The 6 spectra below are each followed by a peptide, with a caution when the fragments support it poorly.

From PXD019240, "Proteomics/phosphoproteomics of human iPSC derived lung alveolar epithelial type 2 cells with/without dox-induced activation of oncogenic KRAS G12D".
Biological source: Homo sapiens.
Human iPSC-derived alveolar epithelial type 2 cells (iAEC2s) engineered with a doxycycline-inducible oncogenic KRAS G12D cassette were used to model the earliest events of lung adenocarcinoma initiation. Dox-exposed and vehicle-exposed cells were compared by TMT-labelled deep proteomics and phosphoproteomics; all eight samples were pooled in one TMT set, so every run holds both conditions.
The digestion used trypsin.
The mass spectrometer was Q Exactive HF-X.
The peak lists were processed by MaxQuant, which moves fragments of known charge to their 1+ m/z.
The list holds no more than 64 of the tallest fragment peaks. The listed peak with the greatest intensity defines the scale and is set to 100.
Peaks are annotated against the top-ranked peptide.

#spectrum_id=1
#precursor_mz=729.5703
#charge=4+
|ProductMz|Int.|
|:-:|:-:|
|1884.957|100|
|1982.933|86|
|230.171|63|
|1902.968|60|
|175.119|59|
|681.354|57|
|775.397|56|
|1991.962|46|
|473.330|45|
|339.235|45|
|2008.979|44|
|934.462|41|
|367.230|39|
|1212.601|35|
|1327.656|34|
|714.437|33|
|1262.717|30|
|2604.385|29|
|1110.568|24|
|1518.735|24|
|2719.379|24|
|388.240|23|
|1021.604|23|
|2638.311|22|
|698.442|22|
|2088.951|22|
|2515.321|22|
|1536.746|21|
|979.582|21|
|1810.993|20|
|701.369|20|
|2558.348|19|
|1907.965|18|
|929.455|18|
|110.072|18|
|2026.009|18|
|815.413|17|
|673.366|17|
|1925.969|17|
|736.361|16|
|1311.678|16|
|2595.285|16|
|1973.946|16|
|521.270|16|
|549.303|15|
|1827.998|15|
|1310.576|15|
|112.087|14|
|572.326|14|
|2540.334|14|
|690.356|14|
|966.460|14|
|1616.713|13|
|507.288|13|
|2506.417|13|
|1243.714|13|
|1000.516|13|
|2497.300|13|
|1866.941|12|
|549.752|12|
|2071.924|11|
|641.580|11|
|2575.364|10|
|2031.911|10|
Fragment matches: y1 175.119, y5 521.270, y7 736.361, y9 934.462, b2 388.240, b4 572.326, b5 701.369, b6 815.413, b7 929.455, immonium R-NH3 112.087, whole tag 230.171
Shortlist:
- [+229.1629]-ASPSENNAGGGS[+79.9663]PSSGSGGNPTNTSGTTR (65%)
- [+229.1629]-ASPSENNAGGGSPS[+79.9663]SGSGGNPTNTSGTTR (10%)
- [+229.1629]-ASPSENNAGGGSPSSGS[+79.9663]GGNPTNTSGTTR (10%)
- [+229.1629]-ASPSENNAGGGSPSS[+79.9663]GSGGNPTNTSGTTR (10%)
Same sequence; the site is what is uncertain.

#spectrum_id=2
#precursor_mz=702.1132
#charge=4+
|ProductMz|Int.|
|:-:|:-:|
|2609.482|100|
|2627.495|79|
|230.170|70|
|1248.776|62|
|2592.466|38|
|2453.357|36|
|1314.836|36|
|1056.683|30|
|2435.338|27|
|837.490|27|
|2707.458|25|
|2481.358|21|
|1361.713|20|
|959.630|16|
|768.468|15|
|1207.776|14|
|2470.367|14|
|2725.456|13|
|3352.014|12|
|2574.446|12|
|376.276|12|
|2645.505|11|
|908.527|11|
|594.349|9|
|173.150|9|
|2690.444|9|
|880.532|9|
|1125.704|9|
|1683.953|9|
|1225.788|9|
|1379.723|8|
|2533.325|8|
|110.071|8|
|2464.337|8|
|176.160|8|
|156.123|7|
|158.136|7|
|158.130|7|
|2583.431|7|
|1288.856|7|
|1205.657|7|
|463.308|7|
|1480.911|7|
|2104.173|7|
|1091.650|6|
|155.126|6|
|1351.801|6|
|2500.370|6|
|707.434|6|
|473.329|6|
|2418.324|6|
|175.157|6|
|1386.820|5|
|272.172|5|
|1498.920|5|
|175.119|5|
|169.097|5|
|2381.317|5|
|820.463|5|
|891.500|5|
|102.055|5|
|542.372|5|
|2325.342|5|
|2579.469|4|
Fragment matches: y1 376.276, y2 463.308, y3 594.349, y4 707.434, y7 1248.776, b2 542.372, b4 768.468, b5-H3PO4 837.490, b6-H3PO4 908.527, b9-H3PO4 1205.657, immonium E 102.055, whole tag 230.170
Shortlist:
- [+229.1629]-RRPES[+79.9663]APAESS[+79.9663]PSK[+229.1629]IMSK[+229.1629] (70%)
- [+229.1629]-RRPESAPAES[+79.9663]S[+79.9663]PSK[+229.1629]IMSK[+229.1629] (15%)
- [+229.1629]-RRPES[+79.9663]APAES[+79.9663]SPSK[+229.1629]IMSK[+229.1629] (5%)
Same sequence; the site is what is uncertain.

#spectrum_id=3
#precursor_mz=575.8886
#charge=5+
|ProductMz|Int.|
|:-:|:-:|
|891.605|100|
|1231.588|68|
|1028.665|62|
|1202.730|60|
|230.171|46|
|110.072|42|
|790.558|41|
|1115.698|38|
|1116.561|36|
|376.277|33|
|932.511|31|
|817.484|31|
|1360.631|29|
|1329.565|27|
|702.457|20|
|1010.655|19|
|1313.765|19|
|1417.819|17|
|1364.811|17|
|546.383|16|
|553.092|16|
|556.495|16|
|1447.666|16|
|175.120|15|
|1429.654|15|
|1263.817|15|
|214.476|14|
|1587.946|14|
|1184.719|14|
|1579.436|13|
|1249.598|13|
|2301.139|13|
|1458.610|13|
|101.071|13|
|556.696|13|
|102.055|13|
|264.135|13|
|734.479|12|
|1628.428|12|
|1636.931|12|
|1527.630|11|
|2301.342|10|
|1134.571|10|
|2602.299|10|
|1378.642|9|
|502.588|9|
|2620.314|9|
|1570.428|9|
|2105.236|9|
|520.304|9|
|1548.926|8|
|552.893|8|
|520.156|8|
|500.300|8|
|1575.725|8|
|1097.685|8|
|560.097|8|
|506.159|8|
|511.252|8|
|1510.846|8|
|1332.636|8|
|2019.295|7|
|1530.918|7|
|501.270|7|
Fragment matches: y1 376.277, y3 790.558, y4 891.605, y5 1028.665, y6 1115.698, y7 1202.730, y9 1417.819, b2 702.457, b3 817.484, b4 932.511, b7 1329.565, b8 1458.610, y5-H2O 1010.655, y6-H2O 1097.685, y7-H2O 1184.719, y8-NH3 1313.765, b5-H3PO4(2+) 501.270, b6-H3PO4 1116.561, b7-H3PO4 1231.588, b8-H3PO4 1360.631, b9-H3PO4 1447.666, b9-H2O 1527.630, b10-H3PO4 1575.725, immonium Q 101.071, immonium E 102.055, immonium H 110.072, whole tag 230.171
Shortlist:
- [+229.1629]-K[+229.1629]DDDS[+79.9663]DDESQSSHTGK[+229.1629]K[+229.1629] (90%)
- [+229.1629]-K[+229.1629]DDDSDDES[+79.9663]QSSHTGK[+229.1629]K[+229.1629] (5%)
Same sequence; the site is what is uncertain.

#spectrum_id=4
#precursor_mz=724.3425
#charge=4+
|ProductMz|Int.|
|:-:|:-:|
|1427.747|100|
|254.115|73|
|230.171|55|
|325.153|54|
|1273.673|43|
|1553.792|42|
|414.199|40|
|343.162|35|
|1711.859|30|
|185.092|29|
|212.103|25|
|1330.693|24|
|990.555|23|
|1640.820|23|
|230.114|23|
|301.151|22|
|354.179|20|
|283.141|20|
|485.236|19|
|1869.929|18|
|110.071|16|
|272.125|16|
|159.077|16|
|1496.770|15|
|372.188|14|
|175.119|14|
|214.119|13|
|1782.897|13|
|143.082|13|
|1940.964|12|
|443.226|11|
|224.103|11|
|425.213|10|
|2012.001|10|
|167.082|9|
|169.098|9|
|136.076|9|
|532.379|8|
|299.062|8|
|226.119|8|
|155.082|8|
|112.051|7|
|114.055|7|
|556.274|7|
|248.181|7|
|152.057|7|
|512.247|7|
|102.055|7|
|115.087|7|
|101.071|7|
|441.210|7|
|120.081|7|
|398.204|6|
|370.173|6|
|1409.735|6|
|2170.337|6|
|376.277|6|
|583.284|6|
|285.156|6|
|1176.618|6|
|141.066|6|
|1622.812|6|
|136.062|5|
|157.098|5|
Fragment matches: y1 175.119, y2 532.379, y8 990.555, y10 1176.618, y11 1273.673, y12 1330.693, y13 1427.747, b1 114.055, b2 185.092, b3 272.125, b4 343.162, b5 414.199, b6 485.236, b7 556.274, y13-H2O 1409.735, y14-H3PO4 1496.770, y15-H3PO4 1553.792, y16-H3PO4 1640.820, y17-H3PO4 1711.859, y18-H3PO4 1782.897, y19-H3PO4 1869.929, y20-H3PO4 1940.964, y21-H3PO4 2012.001, b2-H2O 167.082, b3-H2O 254.115, b4-H2O 325.153, a2 157.098, internal-AA-CO 115.087, internal-AS-H2O 141.066, internal-AA 143.082, internal-PG 155.082, internal-AS 159.077, internal-GPG 212.103, internal-AAA 214.119, internal-ASA 230.114, internal-AAAA 285.156, internal-ASAA 301.151, immonium E 102.055, whole tag 230.171
Shortlist:
- [+42.0106]-AASAAAASAAAASAASGS[+79.9663]PGPGEGSAGGEK[+229.1629]R (90%)
- [+42.0106]-AASAAAASAAAASAAS[+79.9663]GSPGPGEGSAGGEK[+229.1629]R (5%)
Same sequence; the site is what is uncertain.

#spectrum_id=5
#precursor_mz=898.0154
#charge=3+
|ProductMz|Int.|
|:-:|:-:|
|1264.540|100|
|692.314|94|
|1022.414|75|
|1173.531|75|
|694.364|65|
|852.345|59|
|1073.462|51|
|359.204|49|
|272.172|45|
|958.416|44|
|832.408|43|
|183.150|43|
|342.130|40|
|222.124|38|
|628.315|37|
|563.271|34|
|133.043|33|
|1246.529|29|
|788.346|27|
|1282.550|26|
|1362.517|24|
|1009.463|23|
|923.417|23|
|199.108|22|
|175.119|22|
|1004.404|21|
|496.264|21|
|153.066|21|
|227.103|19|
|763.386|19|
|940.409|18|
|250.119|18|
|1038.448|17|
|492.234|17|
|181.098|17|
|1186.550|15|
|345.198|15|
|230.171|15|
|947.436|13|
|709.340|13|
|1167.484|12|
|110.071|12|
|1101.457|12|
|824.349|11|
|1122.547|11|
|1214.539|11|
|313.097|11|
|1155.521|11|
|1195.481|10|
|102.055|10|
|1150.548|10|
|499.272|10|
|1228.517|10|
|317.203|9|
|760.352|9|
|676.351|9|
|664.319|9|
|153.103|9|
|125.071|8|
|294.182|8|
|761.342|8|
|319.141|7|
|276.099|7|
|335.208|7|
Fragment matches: y1 175.119, y2 272.172, y3 359.204, y4 496.264, y6 694.364, y11 1362.517, b1 345.198, b2 492.234, b3 563.271, b4 692.314, b5 852.345, y6-H2O 676.351, y7-H3PO4 763.386, y8-H3PO4 923.417, y9-H3PO4 1038.448, y10-H3PO4 1167.484, y11-H3PO4 1264.540, b3-CH4SO 499.272, b4-CH4SO 628.315, b5-CH4SO 788.346, b7-H3PO4 1022.414, a1 317.203, a4 664.319, a5 824.349, internal-PT-H2O 181.098, internal-PT 199.108, internal-PE 227.103, internal-PED 342.130, immonium E 102.055, immonium H 110.071, immonium C(cam) 133.043, whole tag 230.171
Shortlist:
- [+229.1629]-DM[+15.9949]AEC[+57.0215]ST[+79.9663]PLPEDC[+57.0215]S[+79.9663]PTHSPR (75%)
- [+229.1629]-DM[+15.9949]AEC[+57.0215]S[+79.9663]TPLPEDC[+57.0215]S[+79.9663]PTHSPR (25%)
Same sequence; the site is what is uncertain.

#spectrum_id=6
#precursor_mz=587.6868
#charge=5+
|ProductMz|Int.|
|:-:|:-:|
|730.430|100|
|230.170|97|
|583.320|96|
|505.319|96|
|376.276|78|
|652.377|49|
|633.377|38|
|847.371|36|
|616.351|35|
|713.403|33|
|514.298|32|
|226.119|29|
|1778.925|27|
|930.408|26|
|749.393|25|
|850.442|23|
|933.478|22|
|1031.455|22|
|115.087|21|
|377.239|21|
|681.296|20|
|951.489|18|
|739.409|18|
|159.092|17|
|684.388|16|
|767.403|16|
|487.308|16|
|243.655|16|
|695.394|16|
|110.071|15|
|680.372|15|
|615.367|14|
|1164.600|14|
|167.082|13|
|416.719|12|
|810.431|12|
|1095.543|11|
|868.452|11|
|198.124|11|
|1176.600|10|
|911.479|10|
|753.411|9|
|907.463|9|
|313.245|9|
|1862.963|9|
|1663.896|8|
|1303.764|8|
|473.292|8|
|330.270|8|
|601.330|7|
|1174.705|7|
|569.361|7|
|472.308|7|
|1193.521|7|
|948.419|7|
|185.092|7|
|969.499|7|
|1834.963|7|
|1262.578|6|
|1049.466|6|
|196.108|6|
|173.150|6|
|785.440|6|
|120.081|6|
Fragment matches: y1 376.276, y2 505.319, y3 633.377, y4 730.430, y7 1303.764, b1 377.239, b2 514.298, b3 681.296, y2-H2O 487.308, y3-H2O 615.367, y3-NH3 616.351, y4-NH3 713.403, b3-H3PO4 583.320, b4-H3PO4 680.372, b5-H3PO4 767.403, b5-H2O 847.371, b6-H3PO4 868.452, b6-H2O 948.419, b7-H3PO4 969.499, b7-H2O 1049.466, internal-PS-H2O 167.082, internal-PS 185.092, internal-PQ-CO 198.124, internal-PQ 226.119, internal-NK[+229.1629] 472.308, internal-K[+229.1629]D 473.292, internal-PNK[+229.1629] 569.361, internal-PNK[+229.1629]D 684.388, internal-PNK[+229.1629]DT 785.440, immonium H 110.071, immonium F 120.081, immonium W 159.092, whole tag 230.170
Shortlist:
- [+229.1629]-FHS[+79.9663]PSTTWS[+79.9663]PNK[+229.1629]DTPQEK[+229.1629] (90%)